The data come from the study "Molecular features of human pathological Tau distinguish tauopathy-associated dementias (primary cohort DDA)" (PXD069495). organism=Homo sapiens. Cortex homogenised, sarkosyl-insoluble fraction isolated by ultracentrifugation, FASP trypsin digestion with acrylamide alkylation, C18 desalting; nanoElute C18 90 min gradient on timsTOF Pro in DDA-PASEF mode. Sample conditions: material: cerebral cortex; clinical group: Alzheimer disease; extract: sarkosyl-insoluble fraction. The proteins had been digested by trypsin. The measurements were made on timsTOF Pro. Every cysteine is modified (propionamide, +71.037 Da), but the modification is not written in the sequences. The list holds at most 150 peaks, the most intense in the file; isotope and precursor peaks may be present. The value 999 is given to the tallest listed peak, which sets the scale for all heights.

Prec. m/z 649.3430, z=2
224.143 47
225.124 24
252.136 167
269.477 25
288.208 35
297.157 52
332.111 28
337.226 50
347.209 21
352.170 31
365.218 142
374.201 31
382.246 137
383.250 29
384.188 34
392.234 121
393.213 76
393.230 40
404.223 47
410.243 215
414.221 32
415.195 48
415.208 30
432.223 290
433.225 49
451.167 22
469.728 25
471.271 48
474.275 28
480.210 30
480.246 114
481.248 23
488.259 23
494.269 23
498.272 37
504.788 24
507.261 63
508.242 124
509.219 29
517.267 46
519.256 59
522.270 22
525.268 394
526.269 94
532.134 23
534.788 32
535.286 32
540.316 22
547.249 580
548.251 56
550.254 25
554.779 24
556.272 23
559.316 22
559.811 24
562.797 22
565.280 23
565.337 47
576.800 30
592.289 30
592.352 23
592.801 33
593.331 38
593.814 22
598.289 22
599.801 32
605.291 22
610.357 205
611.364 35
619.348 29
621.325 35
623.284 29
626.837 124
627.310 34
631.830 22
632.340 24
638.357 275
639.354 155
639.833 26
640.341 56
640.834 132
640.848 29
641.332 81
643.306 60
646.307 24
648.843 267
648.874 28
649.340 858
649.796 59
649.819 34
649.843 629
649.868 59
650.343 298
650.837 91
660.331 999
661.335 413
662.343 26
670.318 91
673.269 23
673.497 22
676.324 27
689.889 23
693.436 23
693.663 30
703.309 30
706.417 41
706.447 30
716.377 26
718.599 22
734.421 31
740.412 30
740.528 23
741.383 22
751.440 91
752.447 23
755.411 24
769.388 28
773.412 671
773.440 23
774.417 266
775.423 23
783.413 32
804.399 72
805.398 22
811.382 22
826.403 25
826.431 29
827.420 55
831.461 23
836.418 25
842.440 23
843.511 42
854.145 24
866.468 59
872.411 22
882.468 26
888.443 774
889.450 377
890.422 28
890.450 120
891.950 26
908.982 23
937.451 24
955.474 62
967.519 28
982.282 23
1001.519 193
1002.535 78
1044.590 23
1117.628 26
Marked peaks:
ion	m/z
y3	432.223
y4	547.249
y5	660.331
y6	773.412
y7	888.443
y8	1001.519
b3	297.157
b4	410.243
b5	525.268
b6	638.357
b7	751.440
b8	866.468
y3-NH3	415.195
y5-NH3	643.306
y6-H2O	755.411
b4-H2O	392.234
b4-NH3	393.213
b5-H2O	507.261
b5-NH3	508.242
b6-NH3	621.325
b7-NH3	734.421
a4	382.246
a6	610.357
precursor-H2O(2+)	640.341
precursor-NH3(2+)	640.834
precursor(2+)	649.340
a4 13C	383.250
y3 13C	433.225
b5 13C	526.269
y4 13C	548.251
a6 13C	611.364
b6 13C	639.354
precursor-H2O(2+) 13C	640.848
precursor-NH3(2+) 13C	641.332
precursor(2+) 13C	649.843
precursor(2+) 13C2	650.343
y5 13C	661.335
y5 13C2	662.343
b7 13C	752.447
y6 13C	774.417
y6 13C2	775.423
y7 13C	889.450
y7 13C2	890.450
Ranking: {"AQPLDLLS(+27.99)EQR": "70%", "AQLPDLLS(+27.99)EQR": "5%"}
These differ by one swap of neighbours.
Neutral mass: 1296.671 Da